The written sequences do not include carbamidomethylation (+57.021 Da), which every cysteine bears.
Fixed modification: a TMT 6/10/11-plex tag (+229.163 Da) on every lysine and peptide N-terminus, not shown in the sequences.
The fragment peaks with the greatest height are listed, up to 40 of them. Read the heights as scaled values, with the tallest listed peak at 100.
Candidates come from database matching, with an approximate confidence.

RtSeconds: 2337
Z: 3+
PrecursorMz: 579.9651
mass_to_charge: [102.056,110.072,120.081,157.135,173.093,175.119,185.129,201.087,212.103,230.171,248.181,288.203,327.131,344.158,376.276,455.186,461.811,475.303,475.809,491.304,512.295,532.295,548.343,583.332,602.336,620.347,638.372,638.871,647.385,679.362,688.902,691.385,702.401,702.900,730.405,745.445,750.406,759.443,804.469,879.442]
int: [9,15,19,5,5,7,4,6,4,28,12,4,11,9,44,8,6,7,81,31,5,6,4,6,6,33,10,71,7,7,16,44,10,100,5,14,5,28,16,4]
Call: NSTFAEEFAHSIR (confidence 0.90)
Modified residues: only the fixed ones; Calculated mass: 1736.8685 Da; Bonds covered: 9 of 12; Source protein: WASH complex subunit 4 (Washc4, A0ABK0LHS6); Residues the ladder does not order: N1-T3, H10-S11
Explained peaks: 175.119 is y1, 288.203 is y2, 512.295 is y4, 583.332 is y5, 730.405 is y6, 532.295 is b3, 679.362 is b4, 750.406 is b5, 879.442 is b6, 102.056 is imm E, 110.072 is imm H, 120.081 is imm F, 230.171 is tag ion

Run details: Biological source: Rattus norvegicus. Sample details: material: adenohypophysis; multiplexed conditions: negative control and GnRH (gonadorelin) treated. The enzyme used for digestion was trypsin. MS2 spectra: HCD, acquired on Q Exactive HF.